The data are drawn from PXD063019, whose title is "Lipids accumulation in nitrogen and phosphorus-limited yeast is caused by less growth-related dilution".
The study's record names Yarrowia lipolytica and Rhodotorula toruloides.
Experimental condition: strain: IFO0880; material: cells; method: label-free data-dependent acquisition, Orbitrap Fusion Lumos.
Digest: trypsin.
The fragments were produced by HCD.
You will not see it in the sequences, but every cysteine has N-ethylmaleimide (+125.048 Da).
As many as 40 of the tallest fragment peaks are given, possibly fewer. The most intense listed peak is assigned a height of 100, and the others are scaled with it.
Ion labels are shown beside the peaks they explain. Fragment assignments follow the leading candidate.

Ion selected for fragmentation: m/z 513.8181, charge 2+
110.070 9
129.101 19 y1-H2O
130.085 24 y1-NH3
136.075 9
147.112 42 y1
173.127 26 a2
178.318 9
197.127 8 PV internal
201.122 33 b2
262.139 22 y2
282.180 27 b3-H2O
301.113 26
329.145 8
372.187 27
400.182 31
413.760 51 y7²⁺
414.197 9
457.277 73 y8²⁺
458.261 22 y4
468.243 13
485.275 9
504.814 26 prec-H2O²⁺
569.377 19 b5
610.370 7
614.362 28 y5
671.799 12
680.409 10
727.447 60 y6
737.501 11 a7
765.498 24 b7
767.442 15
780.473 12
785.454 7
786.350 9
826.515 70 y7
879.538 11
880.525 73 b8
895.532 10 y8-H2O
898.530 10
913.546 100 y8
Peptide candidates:
1) LSVLRPVDK (99%)
Chemical formula: C46H83N13O13
Error: -1.6 ppm
Intensity explained: 76%
Cleavages seen: 7 of 8
Measured neutral mass: 1025.622 Da
Residues the ladder does not order: P6-V7